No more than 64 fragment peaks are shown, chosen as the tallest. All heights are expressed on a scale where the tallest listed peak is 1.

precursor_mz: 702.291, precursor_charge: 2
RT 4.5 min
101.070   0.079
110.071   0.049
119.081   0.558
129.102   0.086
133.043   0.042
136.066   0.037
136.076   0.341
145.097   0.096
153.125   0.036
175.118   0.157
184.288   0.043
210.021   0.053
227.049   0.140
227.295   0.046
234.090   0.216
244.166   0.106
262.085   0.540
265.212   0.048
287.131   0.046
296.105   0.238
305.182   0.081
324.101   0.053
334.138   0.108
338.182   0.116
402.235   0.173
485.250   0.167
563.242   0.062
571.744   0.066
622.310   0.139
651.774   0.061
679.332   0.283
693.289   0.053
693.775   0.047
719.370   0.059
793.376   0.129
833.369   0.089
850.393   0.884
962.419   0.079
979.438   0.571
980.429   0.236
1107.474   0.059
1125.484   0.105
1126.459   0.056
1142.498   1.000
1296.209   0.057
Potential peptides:
* TC(cam)YEGNGHFYR (99%)
Modifications: carbamidomethylation on C2 | Chemical formula: C61H82N18O19S | Backbone bonds with an ion: 10 of 10 | Precursor neutral mass: 1402.567 Da | Order not shown by the fragments: none
Matched peaks: imm(H) at 110.071; imm(C(cam)) at 133.043; imm(Y) at 136.076; y1 at 175.118; a2 at 234.090; b2 at 262.085; int C(cam)Y-CO at 296.105; int C(cam)Y at 324.101; y2 at 338.182; y3 at 485.250; y9-NH3(2+) at 563.242; y4 at 622.310; y10(2+) at 651.774; y5 at 679.332; precursor-H2O(2+) at 693.289; precursor-NH3(2+) at 693.775; y6 at 793.376; y7-NH3 at 833.369; y7 at 850.393; y8-NH3 at 962.419; y8 at 979.438; y9-NH3 at 1125.484; y9 at 1142.498

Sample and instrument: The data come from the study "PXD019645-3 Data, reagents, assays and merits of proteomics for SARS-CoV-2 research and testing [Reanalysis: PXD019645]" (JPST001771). Sample conditions: material: cells. Enzymatic digestion was performed using trypsin. Measured on Orbitrap Fusion Lumos.